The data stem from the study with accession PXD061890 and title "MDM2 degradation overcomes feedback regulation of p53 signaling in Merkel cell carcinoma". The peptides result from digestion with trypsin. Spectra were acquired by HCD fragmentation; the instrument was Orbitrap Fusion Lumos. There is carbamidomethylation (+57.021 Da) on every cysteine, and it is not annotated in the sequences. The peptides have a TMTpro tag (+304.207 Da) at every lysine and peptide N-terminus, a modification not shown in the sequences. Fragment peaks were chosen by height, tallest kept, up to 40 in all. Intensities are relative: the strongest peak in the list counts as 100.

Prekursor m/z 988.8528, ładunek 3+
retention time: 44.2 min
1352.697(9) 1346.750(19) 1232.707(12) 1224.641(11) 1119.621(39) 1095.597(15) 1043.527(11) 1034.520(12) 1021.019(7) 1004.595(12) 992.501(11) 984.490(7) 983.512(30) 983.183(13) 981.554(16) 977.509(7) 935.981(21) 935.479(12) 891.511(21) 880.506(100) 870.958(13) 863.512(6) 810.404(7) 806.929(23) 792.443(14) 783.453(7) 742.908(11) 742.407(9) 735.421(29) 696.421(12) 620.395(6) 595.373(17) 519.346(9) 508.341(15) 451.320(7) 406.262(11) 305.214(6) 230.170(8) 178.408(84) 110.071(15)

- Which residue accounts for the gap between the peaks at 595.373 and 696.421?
  Subtraction gives 101.048, which matches the residue mass of threonine (T) (101.048).

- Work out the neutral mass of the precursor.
  The neutral mass is 2963.537 Da, from (m/z − 1.00728) × 3.

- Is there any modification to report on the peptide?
  No, nothing to report.

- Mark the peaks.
  451.320 (y1+ +K); 508.341 (y2+ +G); 595.373 (y3+ +S); 696.421 (y4+ +T); 783.453 (y5+ +S); 880.506 (y6+ +P); 981.554 (y7+ +T); 1095.597 (y8+ +N); 1224.641 (y9+ +E); 1352.697 (y10+ +Q); 406.262 (b1+ +T); 519.346 (b2+ +L); 620.395 (b3+ +T); 735.421 (b4+ +D); 792.443 (b5+ +G); 891.511 (b6+ +V); 1004.595 (b7+ +L); 1119.621 (b8+ +D); 1232.707 (b9+ +I); 1346.750 (b10+ +N); 742.407 (b11++ +H); 806.929 (b12++ +E); 870.958 (b13++ +Q); 935.479 (b14++ +E); 992.501 (b15++ +N); 1034.520 (b16-NH3++); 863.512 (a6+); 983.183 (p-NH3+++); 110.071 (Imm-H); 305.214 (whole tag); 742.908 (b11++ isotope); 935.981 (b14++ isotope); 983.512 (p-NH3+++ isotope)

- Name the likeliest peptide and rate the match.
  TLTDGVLDINHEQENTPSTSGK
Chance of being right: 0.99